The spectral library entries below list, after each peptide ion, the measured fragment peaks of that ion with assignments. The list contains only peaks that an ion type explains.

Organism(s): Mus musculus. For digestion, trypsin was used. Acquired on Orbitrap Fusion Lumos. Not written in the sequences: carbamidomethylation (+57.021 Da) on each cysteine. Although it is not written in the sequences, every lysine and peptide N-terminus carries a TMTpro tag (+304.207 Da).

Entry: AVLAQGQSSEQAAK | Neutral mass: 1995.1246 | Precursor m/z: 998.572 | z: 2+
"MZ","relative abundance","assignment"
"305.214","28","whole tag"
"348.259","21","a1"
"376.253","97","b1"
"447.330","13","a2"
"451.323","56","y1"
"475.322","100","b2"
"522.361","34","y2"
"560.410","12","a3"
"588.406","74","b3"
"593.404","30","y3"
"659.444","59","b4"
"704.438","8","y4-NH3"
"721.460","24","y4"
"787.504","29","b5"
"844.514","9","b6"
"850.506","12","y5"
"937.533","12","y6"
"944.587","7","a7"
"972.587","20","b7"
"1024.569","24","y7"
"1059.627","9","b8"
"1146.640","9","b9"
"1209.648","20","y9"
"1275.683","10","b10"
"1337.706","12","y10"
"1403.756","9","b11"
"1408.745","8","y11"
"1521.834","9","y12"
$$$$
Confidence in the match: secure

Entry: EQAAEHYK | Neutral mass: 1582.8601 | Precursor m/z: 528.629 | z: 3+
"MZ","relative abundance","assignment"
"101.072","2","Imm-Q"
"102.055","6","Imm-E"
"110.072","100","Imm-H"
"136.076","6","Imm-Y"
"239.116","3","internal EH-CO"
"249.100","3","internal EH-H2O"
"267.111","2","internal EH"
"301.130","2","internal HY"
"305.215","6","whole tag"
"376.225","3","y3++"
"434.257","7","b1"
"451.324","18","y1"
"534.322","2","a2"
"562.318","10","b2"
"605.367","4","a3"
"614.388","13","y2"
"633.357","11","b3"
"704.395","10","b4"
"751.446","3","y3"
"805.443","2","a5"
"833.439","12","b5"
$$$$
Confidence in the match: secure

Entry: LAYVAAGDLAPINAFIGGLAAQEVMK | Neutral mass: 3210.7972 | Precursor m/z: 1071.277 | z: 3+
"MZ","relative abundance","assignment"
"120.081","16","Imm-F"
"143.082","5","internal AA"
"183.150","31","internal PI-CO"
"186.088","10","internal NA"
"200.104","7","internal AQ"
"211.145","18","internal PI"
"228.135","8","internal IN"
"244.094","11","internal AGD"
"258.109","5","internal QE"
"299.172","10","internal INA"
"305.215","12","whole tag"
"315.131","16","internal AAGD"
"325.188","55","internal PIN"
"333.157","12","internal NAF"
"357.180","5","internal QEV"
"390.305","6","a1"
"396.226","64","internal APIN"
"418.301","29","b1"
"451.322","62","y1"
"489.338","35","b2"
"543.297","14","internal PINAF"
"582.363","73","y2"
"624.410","8","a3"
"652.402","76","b3"
"681.433","43","y3"
"723.477","7","a4"
"751.471","99","b4"
"792.465","6","y4-H2O"
"810.475","33","y4"
"822.509","67","b5"
"893.545","40","b6"
"921.509","12","y5-NH3"
"938.533","23","y5"
"950.567","14","b7"
"1009.571","30","y6"
"1065.595","100","b8"
"1080.608","23","y7"
"1150.681","6","a9"
"1178.679","59","b9"
"1231.707","5","b10-H2O"
"1249.717","100","b10"
"1307.738","21","y10"
"1420.822","6","y11"
$$$$
Confidence in the match: secure